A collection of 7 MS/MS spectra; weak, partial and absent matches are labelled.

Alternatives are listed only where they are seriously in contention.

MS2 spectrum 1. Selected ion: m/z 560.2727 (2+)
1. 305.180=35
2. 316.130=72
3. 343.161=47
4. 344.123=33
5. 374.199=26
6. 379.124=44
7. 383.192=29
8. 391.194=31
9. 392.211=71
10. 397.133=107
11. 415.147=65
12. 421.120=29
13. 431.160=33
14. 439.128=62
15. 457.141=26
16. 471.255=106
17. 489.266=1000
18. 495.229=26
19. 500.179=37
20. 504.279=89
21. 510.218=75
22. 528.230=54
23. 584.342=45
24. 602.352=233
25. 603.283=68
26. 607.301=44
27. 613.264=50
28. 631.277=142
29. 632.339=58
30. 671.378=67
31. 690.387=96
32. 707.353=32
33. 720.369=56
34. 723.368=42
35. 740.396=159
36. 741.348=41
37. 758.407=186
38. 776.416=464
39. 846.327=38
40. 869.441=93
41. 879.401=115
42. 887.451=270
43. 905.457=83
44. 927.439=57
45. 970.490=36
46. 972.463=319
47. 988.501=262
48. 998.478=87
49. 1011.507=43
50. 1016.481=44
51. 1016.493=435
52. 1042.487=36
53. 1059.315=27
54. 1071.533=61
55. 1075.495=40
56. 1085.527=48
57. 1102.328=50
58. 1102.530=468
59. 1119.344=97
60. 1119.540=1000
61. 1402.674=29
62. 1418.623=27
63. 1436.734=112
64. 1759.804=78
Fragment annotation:
* 305.180 = y3 +ASK
* 392.211 = y4 +S
* 489.266 = y5 +P
* 602.352 = y6 +L
* 671.378 = y7 +S[-18.0106]
* 758.407 = y8 +S
* 887.451 = y9 +E
* 988.501 = y10 +T
* 631.277 = b6
* 374.199 = y4-H2O
* 471.255 = y5-H2O
* 584.342 = y6-H2O
* 740.396 = y8-H2O
* 869.441 = y9-H2O
* 970.490 = y10-H2O
* 344.123 = b3-H2O
* 431.160 = b4-H2O
* 500.179 = b5-H2O
* 613.264 = b6-H2O
* 603.283 = a6
* 1119.540 = parent
* 343.161 = internal PSAS
Candidate sequences: {"MTESS[-18.0106]LPSASK": 0.70, "MTES[-18.0106]SLPSASK": 0.05, "MT[-18.0106]ESSLPSASK": 0.05}
Positional isomers that this scan does not fully resolve.
Protein's organism: Homo sapiens
Measured neutral mass: 1118.531 Da

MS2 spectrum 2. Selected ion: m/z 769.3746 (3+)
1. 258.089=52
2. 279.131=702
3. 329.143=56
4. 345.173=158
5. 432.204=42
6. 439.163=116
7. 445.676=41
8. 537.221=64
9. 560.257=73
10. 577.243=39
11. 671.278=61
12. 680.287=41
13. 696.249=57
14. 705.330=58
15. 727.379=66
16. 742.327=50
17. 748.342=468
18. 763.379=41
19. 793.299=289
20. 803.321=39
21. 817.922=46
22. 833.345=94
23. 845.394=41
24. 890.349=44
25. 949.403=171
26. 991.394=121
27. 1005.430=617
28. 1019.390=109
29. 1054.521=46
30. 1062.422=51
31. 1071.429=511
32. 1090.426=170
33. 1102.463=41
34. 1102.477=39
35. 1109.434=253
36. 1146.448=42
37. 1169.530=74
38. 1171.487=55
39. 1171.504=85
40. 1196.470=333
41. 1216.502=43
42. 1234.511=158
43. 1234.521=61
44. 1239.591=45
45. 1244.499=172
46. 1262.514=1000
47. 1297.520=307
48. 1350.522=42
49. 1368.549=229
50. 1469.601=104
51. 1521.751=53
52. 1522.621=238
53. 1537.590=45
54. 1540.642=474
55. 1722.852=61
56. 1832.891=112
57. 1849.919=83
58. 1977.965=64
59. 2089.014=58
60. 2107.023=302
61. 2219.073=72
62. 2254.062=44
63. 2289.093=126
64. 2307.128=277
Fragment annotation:
* 727.379 = y7
* 1521.751 = y14
* 817.922 = y15++ +L
* 1849.919 = y17 +QS
* 1977.965 = y18 +Q
* 2107.023 = y19 +E
* 329.143 = b3 +AQE
* 1832.891 = y17-NH3
* 2089.014 = y19-H2O
* 763.379 = parent-H2O+++
Candidate sequences: {"AQEQQSLIHTN[+0.9840]QAESHTAVGR": 0.20, "SPPPGPDGHAKKM[+15.9949]RPGEATLSC[+57.0215]": 0.10, "AQEQQSLIHTNQ[+0.9840]AESHTAVGR": 0.10}
Measured neutral mass: 2305.102 Da

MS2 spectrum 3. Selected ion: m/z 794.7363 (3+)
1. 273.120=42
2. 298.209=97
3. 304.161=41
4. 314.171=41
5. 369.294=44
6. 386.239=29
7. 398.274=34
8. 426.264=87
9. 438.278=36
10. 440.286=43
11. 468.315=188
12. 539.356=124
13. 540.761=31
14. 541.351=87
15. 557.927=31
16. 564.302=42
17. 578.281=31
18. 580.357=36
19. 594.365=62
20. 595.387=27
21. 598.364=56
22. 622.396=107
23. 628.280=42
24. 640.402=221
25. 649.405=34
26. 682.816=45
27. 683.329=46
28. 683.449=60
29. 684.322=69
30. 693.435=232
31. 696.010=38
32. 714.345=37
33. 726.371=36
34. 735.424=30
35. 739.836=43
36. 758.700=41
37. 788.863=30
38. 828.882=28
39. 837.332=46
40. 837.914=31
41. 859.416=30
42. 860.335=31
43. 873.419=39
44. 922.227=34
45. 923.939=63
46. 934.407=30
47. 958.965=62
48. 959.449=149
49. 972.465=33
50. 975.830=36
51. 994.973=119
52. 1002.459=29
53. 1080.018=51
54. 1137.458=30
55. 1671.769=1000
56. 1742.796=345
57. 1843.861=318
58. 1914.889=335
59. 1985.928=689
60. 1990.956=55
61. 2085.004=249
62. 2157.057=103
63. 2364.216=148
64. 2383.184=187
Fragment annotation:
* 304.161 = y2 +ER
* 540.761 = y8++
* 1671.769 = y14
* 1742.796 = y15 +A
* 1843.861 = y16 +T
* 1914.889 = y17 +A
* 1985.928 = y18 +A
* 2085.004 = y19 +V
* 298.209 = b3 +LLA
* 468.315 = b5 +VA
* 539.356 = b6 +A
* 640.402 = b7 +T
* 622.396 = b7-H2O
* 693.435 = b8-H2O
Candidate sequences: {"LLAVAATAPPDAPNR[+0.9840]EEVFDER": 0.20, "LLAVAATAPPDAPN[+0.9840]REEVFDER": 0.20}
Positional isomers that this scan does not fully resolve.
Measured neutral mass: 2381.187 Da

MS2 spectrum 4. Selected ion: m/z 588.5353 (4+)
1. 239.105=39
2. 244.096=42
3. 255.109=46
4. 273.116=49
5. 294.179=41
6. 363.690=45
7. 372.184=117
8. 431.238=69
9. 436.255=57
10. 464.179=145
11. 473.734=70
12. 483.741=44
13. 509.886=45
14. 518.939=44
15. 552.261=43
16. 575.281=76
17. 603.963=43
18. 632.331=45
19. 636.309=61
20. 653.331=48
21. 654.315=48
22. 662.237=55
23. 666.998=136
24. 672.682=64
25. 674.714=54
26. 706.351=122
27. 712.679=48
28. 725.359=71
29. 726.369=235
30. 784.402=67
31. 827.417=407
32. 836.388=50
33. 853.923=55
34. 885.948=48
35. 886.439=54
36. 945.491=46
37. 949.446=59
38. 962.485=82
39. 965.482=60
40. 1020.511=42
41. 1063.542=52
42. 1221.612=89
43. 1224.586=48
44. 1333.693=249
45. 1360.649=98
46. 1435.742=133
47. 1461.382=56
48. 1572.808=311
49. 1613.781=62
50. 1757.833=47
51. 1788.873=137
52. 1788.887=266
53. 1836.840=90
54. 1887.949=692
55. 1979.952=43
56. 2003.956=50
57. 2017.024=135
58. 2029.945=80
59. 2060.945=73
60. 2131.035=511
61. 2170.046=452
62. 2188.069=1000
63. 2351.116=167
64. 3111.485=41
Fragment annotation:
* 294.179 = y2 +FK
* 431.238 = y3 +H
* 726.369 = y6 +HSA
* 363.690 = y6++
* 827.417 = y7 +T
* 1063.542 = y9 +VH
* 1221.612 = y11 +GT
* 1435.742 = y13 +TL
* 1572.808 = y14 +H
* 1788.873 = y16 +SE
* 1887.949 = y17 +V
* 672.682 = y18+++ +Q
* 2131.035 = y19 +N[+0.9840]
* 2188.069 = y20 +G
* 464.179 = b4
* 473.734 = y8-H2O++
* 885.948 = y16-H2O++
* 886.439 = y16-NH3++
* 2170.046 = y20-H2O
* 2351.116 = parent
Candidate sequences: {"YGN[+0.9840]QVSEHTLGTVHTHSAHFK": 0.70, "YGNQ[+0.9840]VSEHTLGTVHTHSAHFK": 0.25}
Positional isomers that this scan does not fully resolve.
Protein's organism: Homo sapiens
Measured neutral mass: 2350.112 Da

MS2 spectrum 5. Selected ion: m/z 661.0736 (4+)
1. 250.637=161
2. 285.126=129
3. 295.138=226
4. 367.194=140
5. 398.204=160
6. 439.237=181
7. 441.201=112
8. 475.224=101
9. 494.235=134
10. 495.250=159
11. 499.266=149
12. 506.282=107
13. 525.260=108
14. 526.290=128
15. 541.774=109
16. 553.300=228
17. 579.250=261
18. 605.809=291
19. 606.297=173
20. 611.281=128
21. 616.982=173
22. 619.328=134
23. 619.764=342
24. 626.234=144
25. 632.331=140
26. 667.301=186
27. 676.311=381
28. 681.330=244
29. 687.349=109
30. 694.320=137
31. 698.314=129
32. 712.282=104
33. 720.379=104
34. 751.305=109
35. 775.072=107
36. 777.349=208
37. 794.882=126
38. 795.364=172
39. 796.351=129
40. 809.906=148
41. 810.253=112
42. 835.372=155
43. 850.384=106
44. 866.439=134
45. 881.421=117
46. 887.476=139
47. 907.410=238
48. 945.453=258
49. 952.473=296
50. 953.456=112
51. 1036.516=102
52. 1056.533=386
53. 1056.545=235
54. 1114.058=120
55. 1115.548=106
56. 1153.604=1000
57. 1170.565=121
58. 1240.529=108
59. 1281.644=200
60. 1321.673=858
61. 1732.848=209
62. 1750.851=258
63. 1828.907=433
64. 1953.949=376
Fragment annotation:
* 1056.545 = y10
* 1153.604 = y11 +P
* 605.809 = y12++ +G
* 1281.644 = y13 +A
* 952.473 = y21++
* 667.301 = b8
* 795.364 = b10 +AG
* 632.331 = y13-H2O++
* 809.906 = y18-H2O++
* 1732.848 = y19-NH3
* 866.439 = y19-H2O++
* 1828.907 = y20-H2O
* 1114.058 = y25-NH3++
* 777.349 = b10-H2O
* 398.204 = internal P[+15.9949]QGV
Candidate sequences: {"GEGGPP[+15.9949]GVAGPP[+15.9949]GGSGPAGPP[+15.9949]GP[+15.9949]QGVKGER": 0.30}
Measured neutral mass: 2640.265 Da

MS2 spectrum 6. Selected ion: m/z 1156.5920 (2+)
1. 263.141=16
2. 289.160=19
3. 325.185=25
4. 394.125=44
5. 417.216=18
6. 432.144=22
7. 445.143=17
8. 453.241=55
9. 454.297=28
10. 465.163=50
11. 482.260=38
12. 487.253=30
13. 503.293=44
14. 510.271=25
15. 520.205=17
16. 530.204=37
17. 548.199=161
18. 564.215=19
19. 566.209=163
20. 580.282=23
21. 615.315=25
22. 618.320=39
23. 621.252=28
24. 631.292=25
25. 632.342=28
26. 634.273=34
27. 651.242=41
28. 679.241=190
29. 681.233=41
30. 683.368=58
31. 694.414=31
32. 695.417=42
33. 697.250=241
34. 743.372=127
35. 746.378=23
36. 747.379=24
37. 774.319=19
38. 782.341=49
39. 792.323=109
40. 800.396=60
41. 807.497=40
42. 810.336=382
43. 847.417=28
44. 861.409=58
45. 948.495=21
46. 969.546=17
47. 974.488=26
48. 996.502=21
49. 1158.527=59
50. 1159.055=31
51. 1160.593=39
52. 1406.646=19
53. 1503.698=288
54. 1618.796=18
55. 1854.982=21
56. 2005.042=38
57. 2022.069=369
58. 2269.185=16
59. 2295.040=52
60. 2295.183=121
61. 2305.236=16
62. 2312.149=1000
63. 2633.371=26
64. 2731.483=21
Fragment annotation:
* 454.297 = y4
* 683.368 = y7 +GGD
* 1160.593 = y11
* 2022.069 = y20
* 487.253 = b4
* 615.315 = b5 +Q
* 743.372 = b6 +Q
* 800.396 = b7 +G
* 996.502 = b9 +PV
* 2005.042 = y20-NH3
* 263.141 = a2
Candidate sequences: {"[+26.0157]-YTPVQQGPVGVNVTYGGDPIPK": 0.40}
Measured neutral mass: 2311.169 Da

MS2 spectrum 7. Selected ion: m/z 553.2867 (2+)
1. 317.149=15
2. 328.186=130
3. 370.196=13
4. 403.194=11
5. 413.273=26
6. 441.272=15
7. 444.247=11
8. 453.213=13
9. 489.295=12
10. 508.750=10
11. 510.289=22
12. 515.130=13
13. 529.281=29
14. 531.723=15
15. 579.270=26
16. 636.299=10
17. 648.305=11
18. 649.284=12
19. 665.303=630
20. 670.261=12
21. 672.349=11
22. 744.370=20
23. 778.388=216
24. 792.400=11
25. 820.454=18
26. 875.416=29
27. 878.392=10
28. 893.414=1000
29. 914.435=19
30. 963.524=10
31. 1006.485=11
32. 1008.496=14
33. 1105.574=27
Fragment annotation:
* 665.303 = y7
* 778.388 = y8 +I
* 893.414 = y9 +D
* 1006.485 = y10 +I
* 328.186 = b3 +VID
* 441.272 = b4 +I
* 672.349 = b7 +SGS
* 510.289 = b5-H2O
* 413.273 = a4
Candidate sequences: {"VIDISGSMAGR": 0.99}
Monoisotopic mass: 1104.5597 Da
Backbone bonds with an ion: 5 of 10
Protein's organism: Homo sapiens
Measured neutral mass: 1104.559 Da

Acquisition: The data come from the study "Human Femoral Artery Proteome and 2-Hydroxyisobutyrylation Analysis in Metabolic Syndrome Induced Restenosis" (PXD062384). The sample analysed here came from Homo sapiens. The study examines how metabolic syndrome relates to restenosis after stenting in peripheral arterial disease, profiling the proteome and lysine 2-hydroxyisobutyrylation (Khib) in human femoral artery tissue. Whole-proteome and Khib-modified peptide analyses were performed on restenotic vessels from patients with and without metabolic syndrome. Proteins were digested with trypsin. The experiment used timsTOF Pro as its mass spectrometer. Processing: isotope clusters collapsed and converted to charge 1; other peaks left as measured.